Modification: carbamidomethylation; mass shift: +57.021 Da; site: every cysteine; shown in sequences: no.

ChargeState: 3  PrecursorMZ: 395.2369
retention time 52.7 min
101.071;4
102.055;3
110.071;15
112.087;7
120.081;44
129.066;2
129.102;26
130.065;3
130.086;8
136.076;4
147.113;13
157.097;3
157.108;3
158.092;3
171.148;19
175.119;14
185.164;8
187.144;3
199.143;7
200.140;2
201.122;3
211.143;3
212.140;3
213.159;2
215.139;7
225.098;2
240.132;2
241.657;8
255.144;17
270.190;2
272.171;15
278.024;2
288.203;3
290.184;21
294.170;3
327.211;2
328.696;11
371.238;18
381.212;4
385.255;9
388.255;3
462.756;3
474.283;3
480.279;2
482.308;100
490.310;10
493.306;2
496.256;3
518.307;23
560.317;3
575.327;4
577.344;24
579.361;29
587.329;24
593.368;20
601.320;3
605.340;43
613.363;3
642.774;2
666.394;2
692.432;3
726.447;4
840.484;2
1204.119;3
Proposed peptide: RITFSPPLPR (99%)
Elemental formula: C55H90N16O13; Theoretical neutral mass: 1182.6873 Da; Share of listed intensity explained: 67%; Cleavages seen: 8 of 9; From protein: L-amino-acid oxidase (IL4I1, Q96RQ9); Residues: 329-338; Taxon: Homo sapiens; Observed mass: 1182.689 Da; Residues whose order the peaks leave open: R1-I2
Identified fragments:
101.071;4 n/a
102.055;3 n/a
110.071;15 n/a
112.087;7 Imm-R-NH3
120.081;44 Imm-F
129.066;2 n/a
129.102;26 n/a
130.065;3 n/a
130.086;8 n/a
136.076;4 n/a
147.113;13 n/a
157.097;3 n/a
157.108;3 y1-H2O
158.092;3 y1-NH3
171.148;19 n/a
175.119;14 y1
185.164;8 n/a
187.144;3 internal IT-CO
199.143;7 n/a
200.140;2 n/a
201.122;3 n/a
211.143;3 internal PL
212.140;3 n/a
213.159;2 n/a
215.139;7 internal IT
225.098;2 n/a
240.132;2 n/a
241.657;8 y4^2
255.144;17 y2-NH3
270.190;2 b2
272.171;15 y2
278.024;2 n/a
288.203;3 n/a
290.184;21 y5^2
294.170;3 b5-H2O^2
327.211;2 n/a
328.696;11 n/a
371.238;18 b3
381.212;4 n/a
385.255;9 y3
388.255;3 n/a
462.756;3 n/a
474.283;3 n/a
480.279;2 n/a
482.308;100 y4
490.310;10 a4
493.306;2 n/a
496.256;3 n/a
518.307;23 b4
560.317;3 n/a
575.327;4 n/a
577.344;24 a5
579.361;29 y5
587.329;24 b5-H2O
593.368;20 n/a
601.320;3 n/a
605.340;43 b5
613.363;3 n/a
642.774;2 n/a
666.394;2 y6
692.432;3 n/a
726.447;4 n/a
840.484;2 n/a
1204.119;3 n/a

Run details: Organism of origin: Homo sapiens. Conditions of this sample: material: ejaculated spermatozoa. Digested with trypsin. Fragmentation method: HCD.